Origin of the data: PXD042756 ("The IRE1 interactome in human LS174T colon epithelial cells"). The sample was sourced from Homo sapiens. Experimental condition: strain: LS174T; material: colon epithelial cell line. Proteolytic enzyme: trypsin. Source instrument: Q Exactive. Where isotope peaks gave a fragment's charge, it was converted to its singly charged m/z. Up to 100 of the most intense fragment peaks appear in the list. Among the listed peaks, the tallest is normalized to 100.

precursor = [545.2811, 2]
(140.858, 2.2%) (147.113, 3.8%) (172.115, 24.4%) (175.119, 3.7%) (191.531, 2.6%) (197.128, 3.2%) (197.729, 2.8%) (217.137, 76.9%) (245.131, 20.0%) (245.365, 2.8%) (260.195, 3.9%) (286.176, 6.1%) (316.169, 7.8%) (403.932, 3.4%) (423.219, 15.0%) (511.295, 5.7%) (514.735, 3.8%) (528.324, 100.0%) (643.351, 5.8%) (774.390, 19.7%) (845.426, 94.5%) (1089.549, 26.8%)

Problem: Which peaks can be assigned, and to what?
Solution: 175.12 = y1 | 217.14 = a2 | 245.13 = b2 | 316.17 = b3 | 423.22 = y7++ | 511.30 = y4-NH3 | 528.32 = y4 | 643.35 = y5 | 774.39 = y6 | 845.43 = y7 | 1089.55 = parent

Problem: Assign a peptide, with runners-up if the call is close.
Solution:
1. MIAMDPQKR [confident, 99%]

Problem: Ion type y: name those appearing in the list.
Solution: y1, y4, y5, y6 and y7.

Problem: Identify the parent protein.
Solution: Serine/threonine-protein kinase/endoribonuclease IRE1 (ERN1, O75460), residues 812 to 820.

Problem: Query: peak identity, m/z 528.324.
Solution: That's y4 at m/z 528.324, in other words the last 4 residues (PQKR), charge 1+.

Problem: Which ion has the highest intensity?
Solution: m/z 528.324 is labelled y4, which refers to the last 4 residues (PQKR), charge 1+.